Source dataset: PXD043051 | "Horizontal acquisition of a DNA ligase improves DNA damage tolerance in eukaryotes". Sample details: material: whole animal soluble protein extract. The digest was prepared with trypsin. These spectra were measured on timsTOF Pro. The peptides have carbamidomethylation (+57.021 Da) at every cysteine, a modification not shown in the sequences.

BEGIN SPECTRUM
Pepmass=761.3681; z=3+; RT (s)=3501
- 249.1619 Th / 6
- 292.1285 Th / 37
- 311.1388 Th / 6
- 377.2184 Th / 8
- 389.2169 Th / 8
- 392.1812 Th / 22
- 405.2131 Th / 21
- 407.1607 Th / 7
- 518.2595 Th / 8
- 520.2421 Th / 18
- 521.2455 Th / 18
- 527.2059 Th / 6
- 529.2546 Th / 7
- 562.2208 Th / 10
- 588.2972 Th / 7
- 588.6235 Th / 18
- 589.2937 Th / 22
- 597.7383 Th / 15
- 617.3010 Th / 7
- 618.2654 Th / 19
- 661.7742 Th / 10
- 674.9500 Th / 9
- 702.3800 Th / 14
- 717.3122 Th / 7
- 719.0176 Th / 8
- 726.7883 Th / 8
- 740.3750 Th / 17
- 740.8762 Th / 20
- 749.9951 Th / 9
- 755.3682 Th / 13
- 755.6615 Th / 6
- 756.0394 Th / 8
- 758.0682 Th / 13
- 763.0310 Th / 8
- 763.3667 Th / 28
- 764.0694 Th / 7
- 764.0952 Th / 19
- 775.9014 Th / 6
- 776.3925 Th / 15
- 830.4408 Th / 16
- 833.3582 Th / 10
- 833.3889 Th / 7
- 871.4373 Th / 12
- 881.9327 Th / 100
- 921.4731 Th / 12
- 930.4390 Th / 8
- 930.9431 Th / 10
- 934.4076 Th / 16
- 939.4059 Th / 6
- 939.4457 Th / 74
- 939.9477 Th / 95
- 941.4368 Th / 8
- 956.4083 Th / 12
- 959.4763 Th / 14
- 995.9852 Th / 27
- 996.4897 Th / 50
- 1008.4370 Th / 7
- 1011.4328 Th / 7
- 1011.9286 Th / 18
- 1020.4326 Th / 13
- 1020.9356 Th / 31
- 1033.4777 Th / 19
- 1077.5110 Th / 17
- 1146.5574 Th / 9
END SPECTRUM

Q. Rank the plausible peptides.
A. GAYIDPDAPVHIVTGSAGCPER
Match probability: 99%

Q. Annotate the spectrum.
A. y17++ 881.9327, y18++ isotope 939.9477, y18++ 939.4457, y19++ isotope 996.4897, b3 292.1285, y19++ 995.9852, internal YID 392.1812, b4 405.2131, y14++ isotope 740.8762, y10 1033.4777, y5 618.2654, b5 520.2421, y14++ 740.3750, y20++ 1077.5110, y9 934.4076, parent-H2O+++ 755.3682, y8 833.3582, y18-NH3++ 930.9431, y11 1146.5574, b19++ 941.4368, a4 377.2184, y18-H2O++ 930.4390, b6 617.3010, y15++ 775.9014

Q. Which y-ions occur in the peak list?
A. y5, y8, y9, y10, y11, y14, y15, y17, y18, y19 and y20.

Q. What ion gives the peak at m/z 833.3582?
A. For m/z 833.3582, the assignment is y8: the last 8 residues (GSAGCPER), charge 1+.